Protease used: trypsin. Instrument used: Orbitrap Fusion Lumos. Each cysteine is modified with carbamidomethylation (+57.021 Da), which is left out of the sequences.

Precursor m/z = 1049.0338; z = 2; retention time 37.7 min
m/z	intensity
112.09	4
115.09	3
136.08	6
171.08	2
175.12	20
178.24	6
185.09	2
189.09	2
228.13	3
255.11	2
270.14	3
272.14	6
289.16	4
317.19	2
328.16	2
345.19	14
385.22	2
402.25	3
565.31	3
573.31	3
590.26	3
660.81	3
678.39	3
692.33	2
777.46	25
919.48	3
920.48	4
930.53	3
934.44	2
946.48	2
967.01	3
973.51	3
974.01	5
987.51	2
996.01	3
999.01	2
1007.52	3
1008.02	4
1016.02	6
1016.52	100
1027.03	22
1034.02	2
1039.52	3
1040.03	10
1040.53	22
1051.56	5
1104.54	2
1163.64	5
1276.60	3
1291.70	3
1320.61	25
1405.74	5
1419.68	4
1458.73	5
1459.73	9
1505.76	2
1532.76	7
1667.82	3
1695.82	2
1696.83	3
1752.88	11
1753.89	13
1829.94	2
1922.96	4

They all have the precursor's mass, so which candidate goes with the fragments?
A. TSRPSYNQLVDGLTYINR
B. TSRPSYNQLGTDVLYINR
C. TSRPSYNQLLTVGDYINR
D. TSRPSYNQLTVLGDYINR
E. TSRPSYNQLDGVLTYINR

Answer B: TSRPSYNQLGTDVLYINR.

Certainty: 90%
Peaks accounted for: [(175.12, "y1"), (289.16, "y2"), (402.25, "y3"), (565.31, "y4"), (678.39, "y5"), (777.46, "y6"), (1163.64, "y10"), (1291.70, "y11"), (1405.74, "y12"), (1752.88, "y15"), (189.09, "b2"), (345.19, "b3"), (692.33, "b6"), (934.44, "b8"), (1104.54, "b10"), (1320.61, "b12"), (660.81, "b12^2"), (1419.68, "b13"), (1532.76, "b14"), (1695.82, "b15"), (1922.96, "b17"), (272.14, "y2-NH3"), (385.22, "y3-NH3"), (573.31, "y10-H2O^2"), (946.48, "y16-NH3^2"), (171.08, "b2-H2O"), (328.16, "b3-NH3"), (317.19, "a3"), (1040.03, "precursor-H2O^2"), (1040.53, "precursor-NH3^2"), (185.09, "int PS"), (228.13, "int IN"), (590.26, "int PSYNQ"), (112.09, "immonium R-NH3"), (136.08, "immonium Y"), (1696.83, "b15 iso1"), (1753.89, "y15 iso1")]